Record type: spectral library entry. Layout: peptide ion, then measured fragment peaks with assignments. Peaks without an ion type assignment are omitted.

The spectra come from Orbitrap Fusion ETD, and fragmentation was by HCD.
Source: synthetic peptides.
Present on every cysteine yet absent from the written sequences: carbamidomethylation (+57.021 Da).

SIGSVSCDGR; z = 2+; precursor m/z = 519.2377
(145.060,17) = GS internal
(173.128,837) = a2
(175.119,19) = y1
(201.123,214) = b2
(232.140,106) = y2
(258.145,54) = b3
(327.165,45) = b4-H2O
(345.176,32) = b4
(410.174,32) = y8-H2O^2
(426.234,21) = b5-H2O
(507.199,71) = y4
(510.237,37) = prec-H2O^2
(594.229,320) = y5
(693.298,122) = y6
(780.327,107) = y7
(819.338,53) = y8-H2O
(837.351,999) = y8
Conf.: confident, 99%

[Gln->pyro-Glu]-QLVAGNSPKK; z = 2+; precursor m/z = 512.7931
(129.102,126) = y1-H2O
(130.086,57) = y1-NH3
(143.118,42) = VA-CO internal
(147.113,139) = y1
(171.112,57) = VA internal
(197.128,108) = a2
(225.122,38) = b2
(226.155,117) = PK internal
(275.207,36) = y2
(296.196,202) = a3
(313.187,34) = SPK internal
(315.684,28) = y6^2
(324.191,531) = b3
(351.200,285) = y7^2
(372.260,160) = y3
(395.228,113) = b4
(400.734,295) = y8^2
(452.255,39) = b5
(459.292,107) = y4
(503.785,50) = prec-H2O^2
(573.337,95) = y5
(612.340,28) = y6-H2O
(613.329,71) = y6-NH3
(630.356,855) = y6
(653.329,65) = b7
(683.384,50) = y7-H2O
(684.366,73) = y7-NH3
(701.393,999) = y7
(800.464,125) = y8
Conf.: confident, 99%

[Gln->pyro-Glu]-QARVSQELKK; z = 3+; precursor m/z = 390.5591
(101.071,150) = imm(Q)
(102.055,161) = imm(E)
(129.102,999) = y1-H2O
(130.086,172) = y1-NH3
(147.113,249) = y1
(170.092,55) = b3^2
(194.649,105) = y3^2
(242.186,150) = LK internal
(250.165,69) = y4-H2O^2
(254.135,72) = b5-H2O^2
(257.197,69) = y2-H2O
(263.142,157) = b5^2
(275.207,310) = y2
(311.182,57) = a3
(314.686,138) = y5-NH3^2
(339.177,864) = b3
(384.555,73) = prec-H2O^3
(384.884,300) = prec-NH3^3
(388.292,246) = y3
(410.250,460) = a4
(438.245,749) = b4
(497.282,168) = a5
(499.325,160) = y4-H2O
(507.267,279) = b5-H2O
(517.334,274) = y4
(525.278,580) = b5
(625.345,55) = a6
(628.365,230) = y5-NH3
(653.336,266) = b6
(765.354,82) = b7-NH3
(782.378,197) = b7
Conf.: confident, 99%

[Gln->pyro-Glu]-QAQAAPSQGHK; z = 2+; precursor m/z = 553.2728
(101.071,30) = imm(Q)
(147.113,22) = y1
(183.076,28) = b2
(200.103,35) = AQ internal
(283.138,30) = a3
(311.134,659) = b3
(318.165,11) = y6-H2O^2
(327.172,51) = y6^2
(341.193,36) = y3
(354.178,39) = y7-NH3^2
(362.690,31) = y7^2
(365.146,41) = b4-NH3
(382.171,699) = b4
(398.208,37) = y8^2
(453.209,113) = b5
(453.725,34) = y9-NH3^2
(454.219,25) = y9-NH3^2+i
(469.250,13) = y4
(507.231,37) = PSQGH internal
(544.271,29) = prec-H2O^2
(544.760,52) = prec-NH3^2
(556.283,32) = y5
(635.323,63) = y6-H2O
(653.335,999) = y6
(724.373,227) = y7
(795.409,143) = y8
Conf.: confident, 99%

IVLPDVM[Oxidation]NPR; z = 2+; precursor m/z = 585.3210
(183.149,24) = LP-CO internal
(185.165,413) = a2
(211.144,20) = LP internal
(213.087,36) = PD internal
(213.159,859) = b2
(272.172,27) = y2
(312.155,21) = PDV internal
(326.170,22) = LPD internal
(326.243,83) = b3
(386.214,18) = y3
(390.703,68) = y7-CH4SO^2
(413.698,19) = y7-H2O^2
(422.702,967) = y7^2
(447.245,41) = y8-CH4SO^2
(469.250,16) = y4-CH4SO
(479.244,410) = y8^2
(533.249,49) = y4
(568.318,34) = y5-CH4SO
(632.317,129) = y5
(683.350,25) = y6-CH4SO
(747.345,111) = y6
(780.399,309) = y7-CH4SO
(826.383,17) = y7-H2O
(844.397,999) = y7
(893.479,78) = y8-CH4SO
(957.482,239) = y8
(1056.545,23) = y9
Conf.: confident, 99%